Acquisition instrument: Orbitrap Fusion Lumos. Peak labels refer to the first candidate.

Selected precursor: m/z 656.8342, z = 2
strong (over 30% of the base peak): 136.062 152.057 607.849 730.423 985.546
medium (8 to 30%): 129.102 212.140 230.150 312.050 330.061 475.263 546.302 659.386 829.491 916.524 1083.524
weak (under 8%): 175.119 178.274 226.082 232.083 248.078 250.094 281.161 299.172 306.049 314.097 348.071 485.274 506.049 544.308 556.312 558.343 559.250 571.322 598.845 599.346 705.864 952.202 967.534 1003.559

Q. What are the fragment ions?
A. 175.119 is y1, 475.263 is y4, 546.302 is y5, 659.386 is y6, 730.423 is y7, 829.491 is y8, 916.524 is y9, 1083.524 is y10, 230.150 is b2, 985.546 is y10-H3PO4, 212.140 is b2-H2O, 299.172 is b3-H3PO4, 485.274 is b5-H3PO4, 556.312 is b6-H3PO4, 607.849 is precursor-H3PO4²⁺

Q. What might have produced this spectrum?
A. TKS(+79.97)SVALATAQR (95%)

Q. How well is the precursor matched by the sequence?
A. The calculated m/z is 656.8347, so the error is -0.7 ppm.

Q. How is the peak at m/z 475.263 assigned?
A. The ion y4 accounts for m/z 475.263: the last 4 residues (TAQR), charge 1+.

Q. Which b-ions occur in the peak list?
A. b2.